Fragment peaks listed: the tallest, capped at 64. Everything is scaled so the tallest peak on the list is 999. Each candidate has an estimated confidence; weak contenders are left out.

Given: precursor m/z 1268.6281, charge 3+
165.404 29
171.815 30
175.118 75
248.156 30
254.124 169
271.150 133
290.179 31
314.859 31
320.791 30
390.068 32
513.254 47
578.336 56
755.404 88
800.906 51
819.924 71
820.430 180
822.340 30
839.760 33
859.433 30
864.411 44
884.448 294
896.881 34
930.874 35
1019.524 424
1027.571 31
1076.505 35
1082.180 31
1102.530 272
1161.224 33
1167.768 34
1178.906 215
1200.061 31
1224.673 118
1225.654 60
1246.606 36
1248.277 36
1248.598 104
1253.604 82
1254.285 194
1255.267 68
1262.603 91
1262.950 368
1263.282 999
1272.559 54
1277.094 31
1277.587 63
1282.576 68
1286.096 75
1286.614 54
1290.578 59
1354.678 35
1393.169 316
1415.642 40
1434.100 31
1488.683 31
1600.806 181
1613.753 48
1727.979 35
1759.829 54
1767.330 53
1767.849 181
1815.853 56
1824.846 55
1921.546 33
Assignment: NRPPLPAGTN[Deamidated]SKGPPDFSSDEEREPTPVLGSGAAAAGR
Est. probability: 60%
Next best: none of these [40%]
Measured neutral mass: 3802.862 Da
Marked peaks: 175.118 y1; 254.124 b2-NH3; 271.150 b2; 578.336 b5; 755.404 y16++; 800.906 b16++; 819.924 y17++; 884.448 y18++; 1019.524 b10; 1102.530 y22++; 1200.061 y24-NH3++; 1224.673 y14; 1248.598 y25-NH3++; 1262.603 parent-H2O+++; 1262.950 parent-NH3+++; 1263.282 parent-NH3+++ isotope; 1277.094 y26-NH3++; 1277.587 y26-NH3++ isotope; 1290.578 b24++; 1393.169 y28++; 1600.806 b16; 1613.753 y33++; 1767.330 y36++

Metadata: The specimen is from Homo sapiens. Conditions of this sample: clinical group: histologically normal; time: fetal; material: testis; extract: basic reversed-phase peptide fractionation; method: basic reversed-phase fractionation, LTQ Orbitrap Elite; fraction: 21. Protein cleavage by trypsin. Fragmented using HCD.